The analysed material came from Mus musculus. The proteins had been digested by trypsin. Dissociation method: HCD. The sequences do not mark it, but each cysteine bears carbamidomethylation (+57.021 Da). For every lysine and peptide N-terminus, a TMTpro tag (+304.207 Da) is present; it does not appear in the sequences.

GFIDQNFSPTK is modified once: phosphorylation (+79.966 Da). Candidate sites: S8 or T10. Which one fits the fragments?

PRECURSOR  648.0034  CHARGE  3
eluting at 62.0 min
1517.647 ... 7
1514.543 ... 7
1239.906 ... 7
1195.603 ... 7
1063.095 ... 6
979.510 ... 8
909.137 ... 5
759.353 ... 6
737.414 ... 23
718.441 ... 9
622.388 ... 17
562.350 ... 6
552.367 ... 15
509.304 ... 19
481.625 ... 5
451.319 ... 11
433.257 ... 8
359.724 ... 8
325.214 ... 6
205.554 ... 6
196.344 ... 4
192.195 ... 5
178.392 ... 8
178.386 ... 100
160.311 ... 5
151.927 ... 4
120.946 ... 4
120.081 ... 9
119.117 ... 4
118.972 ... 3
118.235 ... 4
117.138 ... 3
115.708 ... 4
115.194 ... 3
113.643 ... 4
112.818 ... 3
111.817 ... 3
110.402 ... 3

The position is S8, as in GFIDQNFS(+79.97)PTK. Evidence: y3^2+ at 325.214 and y2 at 552.367. Fits S8. Does not fit T10.

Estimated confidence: 99%
What each peak is: y1 +K = 451.319; y2 +T = 552.367; y3^2+ +P = 325.214; b2 +GF = 509.304; b3 +I = 622.388; b4 +D = 737.414; b6 +QN = 979.510; y4-H3PO4 = 718.441; y4-H3PO4^2+ = 359.724; y5-H3PO4^2+ = 433.257; b8-H3PO4 = 1195.603; immonium F = 120.081